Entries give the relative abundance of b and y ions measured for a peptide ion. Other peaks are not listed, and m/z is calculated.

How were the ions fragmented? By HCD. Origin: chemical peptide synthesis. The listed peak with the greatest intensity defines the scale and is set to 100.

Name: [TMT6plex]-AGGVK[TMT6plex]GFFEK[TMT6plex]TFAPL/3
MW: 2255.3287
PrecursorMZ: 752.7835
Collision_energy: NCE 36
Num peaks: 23
120.081 2 F immonium
229.155 100 y(2)
300.192 10 y(3)
301.207 17 b(1)
358.229 7 b(2)
415.250 7 b(3)
436.292 12 b(5) 2+
464.803 10 b(6) 2+
514.319 12 b(4)
538.337 14 b(7) 2+
611.871 16 b(8) 2+
676.392 47 b(9) 2+
855.021 10 b(10) 2+
872.016 3 y(11) 2+
905.566 21 y(6)
921.550 9 y(12) 2+
978.572 10 y(14) 2+
979.079 26 b(12) 2+
1014.598 29 b(13) 2+
1034.608 5 y(7)
1181.677 5 y(8)
1222.735 3 b(8)
1385.767 3 y(10)

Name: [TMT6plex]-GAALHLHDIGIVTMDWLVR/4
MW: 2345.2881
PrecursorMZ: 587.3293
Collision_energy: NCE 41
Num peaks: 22
175.119 43 y(1)
274.187 12 y(2)
287.192 3 b(1)
340.208 37 b(5) 2+
348.864 4 b(8) 3+
358.229 9 b(2)
387.271 15 y(3)
396.750 13 b(6) 2+
429.266 30 b(3)
465.280 20 b(7) 2+
522.793 100 b(8) 2+
542.350 71 b(4)
573.351 51 y(4)
579.335 13 b(9) 2+
607.846 51 b(10) 2+
664.388 6 b(11) 2+
679.409 59 b(5)
688.378 31 y(5)
792.493 37 b(6)
819.418 16 y(6)
920.466 20 y(7)
1019.534 4 y(8)

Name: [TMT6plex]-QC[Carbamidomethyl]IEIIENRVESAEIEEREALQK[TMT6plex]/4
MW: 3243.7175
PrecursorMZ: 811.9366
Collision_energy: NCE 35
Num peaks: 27
358.229 25 b(1)
376.276 50 y(1)
487.303 50 y(6) 2+
504.334 38 y(2)
518.259 25 b(2)
551.825 100 y(7) 2+
617.418 25 y(3)
631.344 12 b(3)
672.888 38 y(9) 2+
688.456 25 y(4)
693.374 12 b(9) 2+
710.717 62 y(16) 3+
760.386 62 b(4)
807.430 25 b(11) 2+
816.444 38 y(12) 2+
817.498 25 y(5)
829.120 12 y(19) 3+
873.470 50 b(5)
880.965 25 y(13) 2+
930.499 25 y(14) 2+
950.985 50 b(14) 2+
963.173 38 y(22) 3+
986.554 25 b(6)
1007.527 12 b(15) 2+
1072.049 50 b(16) 2+
1115.597 25 b(7)
1136.570 12 b(17) 2+

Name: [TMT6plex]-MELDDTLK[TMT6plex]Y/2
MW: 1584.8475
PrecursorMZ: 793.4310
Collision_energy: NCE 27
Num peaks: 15
361.211 15 b(1)
490.253 22 b(2)
539.339 16 y(2)
603.337 14 b(3)
652.423 7 y(3)
702.894 100 b(8) 2+
718.364 48 b(4)
753.471 62 y(4)
833.391 70 b(5)
868.498 41 y(5)
934.439 11 b(6)
983.525 20 y(6)
1047.523 12 b(7)
1096.609 27 y(7)
1225.651 25 y(8)

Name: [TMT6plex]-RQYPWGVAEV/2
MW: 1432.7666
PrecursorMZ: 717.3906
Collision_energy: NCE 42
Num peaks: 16
118.086 8 y(1)
247.129 3 y(2)
318.166 2 y(3)
386.271 18 b(1)
474.256 2 y(5)
480.766 22 b(5) 2+
509.277 100 b(6) 2+
514.330 8 b(2)
558.811 34 b(7) 2+
594.330 15 b(8) 2+
658.851 5 b(9) 2+
677.393 13 b(3)
774.446 2 b(4)
960.525 5 b(5)
1017.547 32 b(6)
1116.615 4 b(7)

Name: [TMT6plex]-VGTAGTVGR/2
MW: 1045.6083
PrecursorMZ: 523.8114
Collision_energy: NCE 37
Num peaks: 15
175.119 78 y(1)
232.140 7 y(2)
329.239 26 b(1)
331.209 6 y(3)
386.260 11 b(2)
487.308 15 b(3)
489.278 6 y(5)
558.345 15 b(4)
560.315 18 y(6)
615.366 40 b(5)
661.363 12 y(7)
716.414 90 b(6)
718.384 100 y(8)
815.482 26 b(7)
872.504 37 b(8)

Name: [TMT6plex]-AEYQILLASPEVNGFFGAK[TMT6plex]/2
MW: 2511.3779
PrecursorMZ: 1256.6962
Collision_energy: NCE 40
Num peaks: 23
301.207 17 b(1)
376.276 28 y(1)
430.250 46 b(2)
447.313 11 y(2)
504.334 29 y(3)
593.313 34 b(3)
651.403 24 y(4)
721.372 100 b(4)
798.471 8 y(5)
834.456 65 b(5)
855.493 16 y(6)
947.540 51 b(6)
969.536 15 y(7)
1060.624 25 b(7)
1068.604 7 y(8)
1131.661 12 b(8)
1197.646 2 y(9)
1218.693 5 b(9)
1294.699 17 y(10)
1381.731 8 y(11)
1452.768 5 y(12)
1565.853 3 y(13)
1678.937 2 y(14)

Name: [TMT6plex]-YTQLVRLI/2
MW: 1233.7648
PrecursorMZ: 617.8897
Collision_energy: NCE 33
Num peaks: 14
132.102 3 y(1)
245.186 12 y(2)
393.234 23 b(1)
401.287 6 y(3)
494.281 9 b(2)
495.800 100 b(6) 2+
500.355 5 y(4)
552.342 28 b(7) 2+
613.440 8 y(5)
622.340 32 b(3)
735.424 43 b(4)
741.498 8 y(6)
834.492 20 b(5)
842.546 25 y(7)

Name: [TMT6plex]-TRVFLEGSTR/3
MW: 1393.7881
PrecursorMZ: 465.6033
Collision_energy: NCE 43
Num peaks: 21
175.119 100 y(1)
244.163 81 b(2) 2+
276.167 13 y(2)
293.697 8 b(3) 2+
331.218 16 b(1)
363.199 9 y(3)
367.232 19 b(4) 2+
420.220 68 y(4)
423.774 14 b(5) 2+
487.319 2 b(2)
488.295 26 b(6) 2+
516.806 21 b(7) 2+
532.796 2 y(9) 2+
549.263 44 y(5)
560.322 8 b(8) 2+
610.845 5 b(9) 2+
662.347 21 y(6)
733.456 2 b(4)
809.415 15 y(7)
908.484 7 y(8)
975.582 1 b(6)